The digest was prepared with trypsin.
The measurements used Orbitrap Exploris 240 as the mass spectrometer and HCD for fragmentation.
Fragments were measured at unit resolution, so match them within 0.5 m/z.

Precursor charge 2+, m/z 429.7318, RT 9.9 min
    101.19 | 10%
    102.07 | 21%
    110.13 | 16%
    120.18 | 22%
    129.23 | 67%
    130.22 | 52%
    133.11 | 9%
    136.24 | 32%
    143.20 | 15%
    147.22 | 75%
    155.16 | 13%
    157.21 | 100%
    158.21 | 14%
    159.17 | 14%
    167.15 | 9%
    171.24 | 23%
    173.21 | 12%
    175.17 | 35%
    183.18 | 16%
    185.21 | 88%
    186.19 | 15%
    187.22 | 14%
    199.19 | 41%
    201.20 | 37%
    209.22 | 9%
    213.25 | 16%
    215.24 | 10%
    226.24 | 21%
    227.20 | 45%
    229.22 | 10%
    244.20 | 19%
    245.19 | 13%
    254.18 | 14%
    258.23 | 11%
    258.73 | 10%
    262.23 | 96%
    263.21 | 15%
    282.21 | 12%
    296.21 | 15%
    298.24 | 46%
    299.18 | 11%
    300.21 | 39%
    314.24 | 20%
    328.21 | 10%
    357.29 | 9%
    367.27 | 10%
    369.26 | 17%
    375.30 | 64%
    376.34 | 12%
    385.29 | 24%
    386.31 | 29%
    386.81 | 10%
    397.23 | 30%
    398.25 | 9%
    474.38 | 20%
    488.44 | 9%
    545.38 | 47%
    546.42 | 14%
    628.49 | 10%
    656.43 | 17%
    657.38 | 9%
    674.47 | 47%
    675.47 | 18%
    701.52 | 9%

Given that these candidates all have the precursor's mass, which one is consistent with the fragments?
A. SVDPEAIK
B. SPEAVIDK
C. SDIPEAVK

Choice B, SPEAVIDK. Ion matches (b and y): 3 for A, 10 for B and 4 for C.

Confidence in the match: 0.99
Ion assignments: 147.22 = y1 +K | 262.23 = y2 +D | 375.30 = y3 +I | 474.38 = y4 +V | 545.38 = y5 +A | 674.47 = y6 +E | 386.31 = y7++ +P | 185.21 = b2 +SP | 314.24 = b3 +E | 385.29 = b4 +A | 129.23 = y1-H2O | 244.20 = y2-H2O | 656.43 = y6-H2O | 167.15 = b2-H2O | 296.21 = b3-H2O | 367.27 = b4-H2O | 157.21 = a2 | 357.29 = y3-H2O or a4 | 376.34 = y3 isotope | 546.42 = y5 isotope | 657.38 = y6-H2O isotope | 675.47 = y6 isotope